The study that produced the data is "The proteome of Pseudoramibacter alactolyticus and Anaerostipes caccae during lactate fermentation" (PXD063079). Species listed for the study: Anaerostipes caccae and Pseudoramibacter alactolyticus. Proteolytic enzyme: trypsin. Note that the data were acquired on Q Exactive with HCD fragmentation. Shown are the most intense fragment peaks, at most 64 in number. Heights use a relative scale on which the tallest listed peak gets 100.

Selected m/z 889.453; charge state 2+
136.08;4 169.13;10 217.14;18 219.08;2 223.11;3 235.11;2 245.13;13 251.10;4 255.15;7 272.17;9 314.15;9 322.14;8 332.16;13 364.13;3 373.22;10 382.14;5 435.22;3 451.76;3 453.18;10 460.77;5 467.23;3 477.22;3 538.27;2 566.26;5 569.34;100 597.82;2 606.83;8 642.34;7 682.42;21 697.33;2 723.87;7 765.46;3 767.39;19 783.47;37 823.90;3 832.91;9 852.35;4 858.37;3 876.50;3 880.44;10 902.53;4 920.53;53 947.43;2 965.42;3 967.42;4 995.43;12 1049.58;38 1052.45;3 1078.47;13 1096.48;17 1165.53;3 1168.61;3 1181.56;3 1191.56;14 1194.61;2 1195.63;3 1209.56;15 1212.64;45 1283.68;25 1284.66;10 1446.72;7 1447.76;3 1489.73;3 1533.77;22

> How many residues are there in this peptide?
15 amino acid residues.

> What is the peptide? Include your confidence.
IMSYAYEHTIPVTPR
Confidence in the match: 0.99

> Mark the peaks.
y2 = 272.17, y3 = 373.22, y5 = 569.34, y6 = 682.42, y7 = 783.47, y8 = 920.53, y8(2+) = 460.77, y9 = 1049.58, y10 = 1212.64, y10(2+) = 606.83, y11 = 1283.68, y11(2+) = 642.34, y12(2+) = 723.87, y13 = 1533.77, y13(2+) = 767.39, y14(2+) = 832.91, b2 = 245.13, b3 = 332.16, b5 = 566.26, b7 = 858.37, b8 = 995.43, b9 = 1096.48, b10 = 1209.56, y2-NH3 = 255.15, y7-H2O = 765.46, y8-H2O = 902.53, y8-H2O(2+) = 451.76, y10-H2O(2+) = 597.82, y14-H2O(2+) = 823.90, b3-H2O = 314.15, b4-H2O = 477.22, b9-H2O = 1078.47, b10-H2O = 1191.56, a2 = 217.14, a5 = 538.27, p-H2O(2+) = 880.44, MS internal = 219.08, SY-CO internal = 223.11, YA internal = 235.11, SY internal = 251.10, SYA internal = 322.14, MSY-H2O internal = 364.13, MSY internal = 382.14, MSYA internal = 453.18, imm Y = 136.08